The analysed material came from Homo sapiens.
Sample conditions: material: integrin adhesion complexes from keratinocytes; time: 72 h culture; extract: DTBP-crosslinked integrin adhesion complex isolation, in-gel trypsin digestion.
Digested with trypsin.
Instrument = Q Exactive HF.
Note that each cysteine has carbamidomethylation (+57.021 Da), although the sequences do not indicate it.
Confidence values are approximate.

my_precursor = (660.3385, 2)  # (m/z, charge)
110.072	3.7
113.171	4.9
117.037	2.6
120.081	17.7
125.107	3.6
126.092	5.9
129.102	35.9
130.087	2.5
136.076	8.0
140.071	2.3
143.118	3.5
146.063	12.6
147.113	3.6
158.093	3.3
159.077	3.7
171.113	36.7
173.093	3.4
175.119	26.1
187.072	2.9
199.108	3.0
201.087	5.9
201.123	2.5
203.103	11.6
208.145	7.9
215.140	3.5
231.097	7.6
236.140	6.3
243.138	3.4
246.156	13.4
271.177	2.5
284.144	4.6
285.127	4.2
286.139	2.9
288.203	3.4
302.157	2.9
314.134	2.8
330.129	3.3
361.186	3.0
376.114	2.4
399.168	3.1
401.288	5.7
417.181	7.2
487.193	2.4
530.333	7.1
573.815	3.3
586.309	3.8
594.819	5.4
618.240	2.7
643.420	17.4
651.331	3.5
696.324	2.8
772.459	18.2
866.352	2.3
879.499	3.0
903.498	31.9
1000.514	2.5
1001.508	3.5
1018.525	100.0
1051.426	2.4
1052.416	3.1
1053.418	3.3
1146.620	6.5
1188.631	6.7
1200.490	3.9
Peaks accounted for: 175.119 = y1 +R, 288.203 = y2 +L, 401.288 = y3 +L, 530.333 = y4 +E, 643.420 = y5 +L, 772.459 = y6 +E, 903.498 = y7 +M, 1018.525 = y8 +D, 1146.620 = y9 +K, 573.815 = y9 2+, 302.157 = b2 +(+42.01)-MK, 417.181 = b3 +D, 158.093 = y1-NH3, 271.177 = y2-NH3, 1000.514 = y8-H2O, 1001.508 = y8-NH3, 284.144 = b2-H2O, 285.127 = b2-NH3, 399.168 = b3-H2O, 330.129 = b5-H2O 2+, 146.063 = a1, 651.331 = prec-H2O 2+
Best candidate: (+42.01)-MKDMELELLR, medium, 80% / MK(+42.01)DMELELLR, very low, 10%
Too few site-determining ions to place the modification firmly.
Taxon: Homo sapiens; Precursor neutral mass: 1318.662 Da